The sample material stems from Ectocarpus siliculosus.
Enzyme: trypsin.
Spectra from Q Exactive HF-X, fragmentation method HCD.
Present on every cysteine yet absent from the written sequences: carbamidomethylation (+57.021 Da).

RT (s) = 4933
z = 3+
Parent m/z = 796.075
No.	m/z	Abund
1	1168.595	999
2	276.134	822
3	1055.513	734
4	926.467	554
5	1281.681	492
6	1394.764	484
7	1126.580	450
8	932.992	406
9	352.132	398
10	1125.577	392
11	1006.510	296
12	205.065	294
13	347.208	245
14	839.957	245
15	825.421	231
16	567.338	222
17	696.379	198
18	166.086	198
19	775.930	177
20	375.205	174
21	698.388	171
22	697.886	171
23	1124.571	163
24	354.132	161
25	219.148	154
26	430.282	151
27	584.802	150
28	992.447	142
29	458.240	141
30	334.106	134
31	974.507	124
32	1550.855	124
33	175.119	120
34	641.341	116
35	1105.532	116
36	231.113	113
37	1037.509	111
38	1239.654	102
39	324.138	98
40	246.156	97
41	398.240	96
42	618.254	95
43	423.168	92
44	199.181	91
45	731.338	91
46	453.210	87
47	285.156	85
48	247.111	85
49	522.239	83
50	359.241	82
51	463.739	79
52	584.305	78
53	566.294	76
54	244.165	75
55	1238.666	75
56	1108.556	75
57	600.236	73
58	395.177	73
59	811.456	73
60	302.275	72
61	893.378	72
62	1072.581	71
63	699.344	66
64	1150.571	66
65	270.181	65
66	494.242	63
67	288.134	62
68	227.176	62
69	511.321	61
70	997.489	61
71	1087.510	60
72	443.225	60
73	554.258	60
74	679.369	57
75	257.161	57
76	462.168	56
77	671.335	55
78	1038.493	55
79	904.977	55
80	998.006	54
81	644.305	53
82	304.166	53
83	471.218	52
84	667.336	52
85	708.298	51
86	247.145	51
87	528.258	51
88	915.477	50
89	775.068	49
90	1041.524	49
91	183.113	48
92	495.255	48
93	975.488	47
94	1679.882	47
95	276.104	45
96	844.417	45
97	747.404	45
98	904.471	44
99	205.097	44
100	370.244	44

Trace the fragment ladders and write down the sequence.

From precursor m/z 796.075 and charge 3+, the neutral mass comes to 2385.203 Da.

y ladder, read from the C-terminal end, beginning with water plus a proton (19.018):
y1 175.119: +156.101 = R
y2 246.156: +71.037 = A
y3 359.241: +113.085 = L/I
y5 567.338: +208.097 = a gap that fits A + H (order open)
y6 696.379: +129.041 = E
y7 825.421: +129.042 = E
y8 926.467: +101.046 = T
y9 1055.513: +129.046 = E
y10 1168.595: +113.082 = L/I
y11 1281.681: +113.086 = L/I
y12 1394.764: +113.083 = L/I
y? 1550.855: +156.091 = a gap that fits R, or G + V (order open)
The last y ion falls 835.36 short of MH+, which corresponds to residues left unassigned

b ions in order from the N-terminus, measured from a proton (1.007):
b? 276.134: +275.127 = a gap that fits F + Q, or K + M(+15.99) (order open)
b? 375.205: +99.071 = V
b? 522.239: +147.034 = M(+15.99)
b? 708.298: +186.059 = a gap that fits A + D, or E + G (order open)
b? 893.378: +185.080 = a gap that fits A + N, or G + Q (order open)
b? 992.447: +99.069 = V
b? 1105.532: +113.085 = L/I

Given the precursor mass, the b ion at 708.298 and the y ion at 1550.855 break bonds that are 128.06 apart: a gap that fits Q, or A + G (order open)
Given the precursor mass, the b ion at 893.378 and the y ion at 1550.855 break bonds that are 57.02 apart: G

The steps fix (275.127 Da)VM[+15.9949](186.059 Da)(128.06 Da)GVLLLETEE(208.097 Da)LAR, where a mass stands for residues that they leave open. L is written for L/I.

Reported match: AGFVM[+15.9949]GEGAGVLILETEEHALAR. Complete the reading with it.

- AGF: calculated 275.127, observed 275.127
- GE: calculated 186.064, observed 186.059
- GA: calculated 128.059, observed 128.06
- HA: calculated 208.096, observed 208.097
Calculated mass 2385.200 Da; observed 2385.203 Da.

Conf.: 99%
Peak labels:
175.12	y1
199.18	int. LI-CO
205.07	int. M[+15.9949]G
205.10	int. GF
219.15	int. FV-CO
227.18	int. LI
246.16	y2
247.11	int. VM[+15.9949]
247.15	int. FV
270.18	int. GVL
276.13	b3
285.16	int. GAGV
304.17	int. GFV
334.11	int. M[+15.9949]GE
347.21	a4
359.24	y3
375.21	b4
458.24	b5-CH4SO
463.74	y8 2+
494.24	a5
522.24	b5
528.26	y9 2+
567.34	y5
584.80	y10 2+
641.34	y11 2+
644.31	b7-CH4SO
696.38	y6
697.89	y12 2+
698.39	y12 2+ isotope
708.30	b7
775.93	y14 2+
811.46	y15 2+
825.42	y7
839.96	y16 2+
893.38	b10
926.47	y8
932.99	y18 2+
974.51	y19-CH4SO 2+
992.45	b11
998.01	y19-NH3 2+
1006.51	y19 2+
1037.51	y9-H2O
1038.49	y9-NH3
1055.51	y9
1105.53	b12
1168.60	y10
1281.68	y11
1394.76	y12
1550.86	y14